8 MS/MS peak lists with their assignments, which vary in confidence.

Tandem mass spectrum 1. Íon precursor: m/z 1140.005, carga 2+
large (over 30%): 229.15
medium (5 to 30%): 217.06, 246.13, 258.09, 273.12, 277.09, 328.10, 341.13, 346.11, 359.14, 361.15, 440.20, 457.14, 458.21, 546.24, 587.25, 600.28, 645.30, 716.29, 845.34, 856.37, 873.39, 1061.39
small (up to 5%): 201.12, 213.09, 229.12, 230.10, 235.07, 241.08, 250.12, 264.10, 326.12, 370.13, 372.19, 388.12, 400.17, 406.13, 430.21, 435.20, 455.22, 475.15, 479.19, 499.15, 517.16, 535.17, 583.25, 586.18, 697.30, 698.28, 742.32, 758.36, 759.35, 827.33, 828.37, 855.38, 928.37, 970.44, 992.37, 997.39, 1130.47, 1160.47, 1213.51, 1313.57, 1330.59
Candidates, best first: {"C(cam)ISGQVNNPC(cam)TVEEEM(ox)SVPL": 0.90}
Theoretical neutral mass: 2277.9916 Da | Order taken from the database: C1-S3, G4-Q5, T11-V12, E13-V18, P19-L20
Interpreted peaks:
229.15: y2
246.13: a2
873.39: b8
587.25: internal PC(cam)TVE
716.29: internal PC(cam)TVEE
856.37: b8-NH3
341.13: internal PC(cam)T-H2O
645.30: b6
546.24: b5
273.12: internal SGQ
359.14: internal PC(cam)T
361.15: b3
458.21: internal PC(cam)TV
258.09: internal PC(cam)
277.09: internal EM(ox)
217.06: internal M(ox)S-H2O
372.19: internal SGQV
759.35: b7
388.12: internal EEM(ox)-H2O
230.10: internal PC(cam)-CO
1313.57: b12-NH3
229.12: internal VE
406.13: internal EEM(ox)
855.38: b8-H2O
742.32: b7-NH3
400.17: b4-H2O
235.07: internal M(ox)S
1330.59: b12
201.12: internal IS
1130.47: b10
970.44: b9
1213.51: b11-H2O

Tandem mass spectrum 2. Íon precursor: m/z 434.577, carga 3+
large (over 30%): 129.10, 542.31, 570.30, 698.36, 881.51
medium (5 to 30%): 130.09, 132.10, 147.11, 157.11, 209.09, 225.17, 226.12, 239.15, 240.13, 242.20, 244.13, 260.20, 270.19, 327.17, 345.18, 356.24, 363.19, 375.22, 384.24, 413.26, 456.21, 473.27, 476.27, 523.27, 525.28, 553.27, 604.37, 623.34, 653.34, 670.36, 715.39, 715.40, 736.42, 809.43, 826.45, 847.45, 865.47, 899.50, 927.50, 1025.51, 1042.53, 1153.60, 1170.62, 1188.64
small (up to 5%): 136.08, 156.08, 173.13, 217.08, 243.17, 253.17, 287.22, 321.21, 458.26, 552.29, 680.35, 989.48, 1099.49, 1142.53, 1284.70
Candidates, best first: {"RLNGEQKTDKL": 0.99}
Theoretical neutral mass: 1300.7099 Da | Order taken from the database: R1-L2, G4-E5
Interpreted peaks:
570.30: b5
542.31: a5
698.36: b6
132.10: y1
384.24: b3
270.19: b2
1042.53: b9
260.20: y2
670.36: a6
826.45: b7
553.27: b5-NH3
476.27: y4
244.13: internal DK
927.50: b8
1025.51: b9-NH3
604.37: y5
345.18: internal KTD
1170.62: b10
327.17: internal KTD-H2O
242.20: a2
473.27: internal KTDK
809.43: b7-NH3
375.22: y3
715.40: y6-NH3
1153.60: b10-NH3
356.24: a3
899.50: a8
458.26: y4-H2O
680.35: b6-H2O
217.08: internal TD
253.17: b2-NH3
552.29: b5-H2O
243.17: y2-NH3

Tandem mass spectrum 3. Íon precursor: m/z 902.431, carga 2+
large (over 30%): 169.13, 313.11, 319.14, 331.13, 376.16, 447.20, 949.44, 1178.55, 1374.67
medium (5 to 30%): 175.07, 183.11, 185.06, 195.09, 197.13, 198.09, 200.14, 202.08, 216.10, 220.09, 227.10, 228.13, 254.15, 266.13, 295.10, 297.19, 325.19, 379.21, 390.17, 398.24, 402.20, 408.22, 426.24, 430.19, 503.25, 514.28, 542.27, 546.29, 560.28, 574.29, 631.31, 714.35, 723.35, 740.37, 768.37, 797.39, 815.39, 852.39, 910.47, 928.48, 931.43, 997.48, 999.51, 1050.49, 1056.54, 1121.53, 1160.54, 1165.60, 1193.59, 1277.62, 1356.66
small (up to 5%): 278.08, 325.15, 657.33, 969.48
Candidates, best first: {"DSQVPVGATPEYLAGHY": 0.99}
Theoretical neutral mass: 1802.8475 Da | Order taken from the database: D1-Q3, H16-Y17
Interpreted peaks:
313.11: b3-H2O
331.13: b3
949.44: y8
1374.67: y13
169.13: internal VP-CO
1178.55: y11
319.14: y2
376.16: y3
447.20: y4
185.06: b2-H2O
390.17: internal PEY
560.28: y5
254.15: internal PVG
197.13: internal VP
723.35: y6
426.24: internal PVGAT
325.19: internal QVP
430.19: b4
1050.49: y9
195.09: internal GH
227.10: internal PE
1356.66: y13-H2O
503.25: internal PEYL
1277.62: y12
175.07: a2
200.14: internal QV-CO
266.13: internal AGH
198.09: internal SQ-H2O
574.29: internal PEYLA
1160.54: y11-H2O
931.43: y8-H2O
216.10: internal SQ
1121.53: y10
402.20: a4
228.13: internal QV
631.31: internal PEYLAG
379.21: internal LAGH
852.39: y7

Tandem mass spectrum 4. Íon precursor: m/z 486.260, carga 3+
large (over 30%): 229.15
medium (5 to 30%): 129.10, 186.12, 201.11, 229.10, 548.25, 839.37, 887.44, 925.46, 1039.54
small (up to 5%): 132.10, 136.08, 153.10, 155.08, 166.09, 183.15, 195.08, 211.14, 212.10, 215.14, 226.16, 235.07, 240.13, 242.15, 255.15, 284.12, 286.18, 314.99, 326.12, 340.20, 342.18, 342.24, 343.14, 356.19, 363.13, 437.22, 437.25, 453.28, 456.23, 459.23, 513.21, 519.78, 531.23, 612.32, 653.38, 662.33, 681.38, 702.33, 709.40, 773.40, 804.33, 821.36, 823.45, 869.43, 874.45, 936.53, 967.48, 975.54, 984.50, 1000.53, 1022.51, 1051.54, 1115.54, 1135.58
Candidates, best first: {"GKSM(ox)QPKNPMLPL": 0.99}
Theoretical neutral mass: 1455.7578 Da | Order taken from the database: G1-K2, S3-Q5, P6-K7
Interpreted peaks:
229.15: y2
887.44: b8
201.11: internal PM-CO
229.10: internal PM
186.12: b2
548.25: b5
681.38: internal PKNPML
226.16: internal PK
984.50: b9
773.40: b7
212.10: internal NP
235.07: internal SM(ox)
1115.54: b10
869.43: b8-H2O
531.23: b5-NH3
356.19: b4-CH4SO
342.18: internal PML
340.20: internal PKN
823.45: b8-CH4SO
1051.54: b10-CH4SO
343.14: internal NPM
363.13: internal SM(ox)Q
211.14: y2-H2O
132.10: y1
456.23: internal NPML
255.15: b3-H2O
342.24: y3
437.25: internal PKNP
709.40: b7-CH4SO

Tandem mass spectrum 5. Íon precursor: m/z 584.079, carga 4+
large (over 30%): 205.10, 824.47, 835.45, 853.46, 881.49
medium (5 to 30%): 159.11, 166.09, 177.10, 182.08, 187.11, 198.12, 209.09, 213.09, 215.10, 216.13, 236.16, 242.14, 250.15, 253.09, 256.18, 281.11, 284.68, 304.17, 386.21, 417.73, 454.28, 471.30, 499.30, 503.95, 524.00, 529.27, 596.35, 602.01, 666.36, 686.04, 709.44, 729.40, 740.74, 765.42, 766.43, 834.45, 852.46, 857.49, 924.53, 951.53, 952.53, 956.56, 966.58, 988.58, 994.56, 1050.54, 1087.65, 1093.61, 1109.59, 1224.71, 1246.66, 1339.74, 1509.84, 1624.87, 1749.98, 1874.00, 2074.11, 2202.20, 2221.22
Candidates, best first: {"TQRLPLDGIDHVSIRGDLSKL": 0.99}
Theoretical neutral mass: 2332.2863 Da | Order taken from the database: T1-R3, S13-D17, L18-S19
Interpreted peaks:
881.49: b8
824.47: b7
1109.59: b10
499.30: b4
1874.00: b17
988.58: y9
2074.11: b19
596.35: b5
1246.66: b11
386.21: b3
1087.65: y10
1224.71: y11
994.56: b9
1339.74: y12
966.58: a9
1509.84: y14
250.15: b4^2+
2202.20: b20
1624.87: y15
213.09: b2-NH3
503.95: y14^3+
471.30: a4
709.44: b6

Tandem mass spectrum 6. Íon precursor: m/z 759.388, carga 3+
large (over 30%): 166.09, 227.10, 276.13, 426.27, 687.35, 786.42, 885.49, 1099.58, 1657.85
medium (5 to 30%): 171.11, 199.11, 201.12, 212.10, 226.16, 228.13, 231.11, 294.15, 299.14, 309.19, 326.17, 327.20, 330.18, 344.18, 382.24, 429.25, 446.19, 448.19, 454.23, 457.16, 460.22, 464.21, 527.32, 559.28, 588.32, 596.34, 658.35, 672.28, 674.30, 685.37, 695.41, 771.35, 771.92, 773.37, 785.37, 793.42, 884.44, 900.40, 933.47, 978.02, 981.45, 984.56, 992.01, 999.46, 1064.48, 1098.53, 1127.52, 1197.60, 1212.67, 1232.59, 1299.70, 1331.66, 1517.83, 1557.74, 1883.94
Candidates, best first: {"TPKVTC(cam)VVVDISKDDPEVQF": 0.99}
Theoretical neutral mass: 2275.1406 Da | Order taken from the database: T1-P2, K13-D14, P16-E17
Interpreted peaks:
786.42: b7
276.13: y2-H2O
885.49: b8
687.35: b6
227.10: internal PE
166.09: y1
426.27: b4
1657.85: b15
1099.58: b10
1883.94: b17
294.15: y2
984.56: b9
327.20: b3
344.18: b6^2+
1212.67: b11
326.17: internal PEV
199.11: b2
226.16: internal PK
228.13: internal VQ
460.22: internal VTC(cam)V
446.19: internal SKDD
527.32: b5
1299.70: b12
685.37: internal PKVTC(cam)V
992.01: b18^2+
454.23: internal PEVQ
201.12: internal VT
171.11: a2
1064.48: y9
933.47: b17-H2O^2+
457.16: internal DDPE
771.92: b14^2+
309.19: b3-H2O

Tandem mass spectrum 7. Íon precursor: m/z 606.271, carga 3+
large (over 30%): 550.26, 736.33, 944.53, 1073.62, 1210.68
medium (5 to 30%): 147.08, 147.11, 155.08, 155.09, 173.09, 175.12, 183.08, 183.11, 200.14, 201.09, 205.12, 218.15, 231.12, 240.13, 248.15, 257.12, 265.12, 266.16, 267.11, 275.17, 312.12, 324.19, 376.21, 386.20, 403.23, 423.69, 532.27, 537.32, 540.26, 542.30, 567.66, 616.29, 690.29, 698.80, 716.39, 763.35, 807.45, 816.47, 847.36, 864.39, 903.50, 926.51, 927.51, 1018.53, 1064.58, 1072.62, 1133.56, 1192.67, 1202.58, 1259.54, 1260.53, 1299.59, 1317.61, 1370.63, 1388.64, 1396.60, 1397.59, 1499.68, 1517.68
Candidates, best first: {"YEKHGNSHQGEPRDY": 0.90}
Theoretical neutral mass: 1815.7925 Da | Order taken from the database: Y1-K3, G5-H8, G10-E11, P12-Y15
Interpreted peaks:
550.26: y4
736.33: y6
864.39: y7
265.12: a2
698.80: y12^2+
847.36: y7-NH3
1259.54: y11
1396.60: y12
690.29: y12-NH3^2+
423.69: y7-H2O^2+
540.26: b4-H2O

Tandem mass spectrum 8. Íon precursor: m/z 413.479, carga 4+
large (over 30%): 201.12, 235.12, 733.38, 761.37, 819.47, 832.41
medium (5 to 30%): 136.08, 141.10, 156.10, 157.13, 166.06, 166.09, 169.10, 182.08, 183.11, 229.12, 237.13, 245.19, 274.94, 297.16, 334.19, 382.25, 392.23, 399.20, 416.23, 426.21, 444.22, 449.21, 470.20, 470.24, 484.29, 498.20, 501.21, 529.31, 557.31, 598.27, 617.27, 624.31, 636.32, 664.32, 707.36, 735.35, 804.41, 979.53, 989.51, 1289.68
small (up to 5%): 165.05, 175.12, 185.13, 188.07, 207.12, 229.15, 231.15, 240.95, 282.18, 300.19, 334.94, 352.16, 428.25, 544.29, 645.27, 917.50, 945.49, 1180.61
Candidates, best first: {"EGKIFPSERPGHALL": 0.60, "another sequence or form": 0.40}
Interpreted peaks:
297.16: b3-H2O
979.53: y9
557.31: b5-H2O
245.19: y2
428.25: b4
334.94: y12^4+
1180.61: b11-H2O

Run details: The sample material stems from Caenorhabditis elegans. Meiotic nuclei isolated from young adults; anti-HA immunoprecipitation of SYP-4::HA, SDS-PAGE, in-gel trypsin or chymotrypsin digestion; nanoLC C18 (HSS T3) coupled to Orbitrap Fusion Lumos, positive mode, data-dependent MS/MS; Mascot search with phospho (STY). The digest was prepared with chymotrypsin.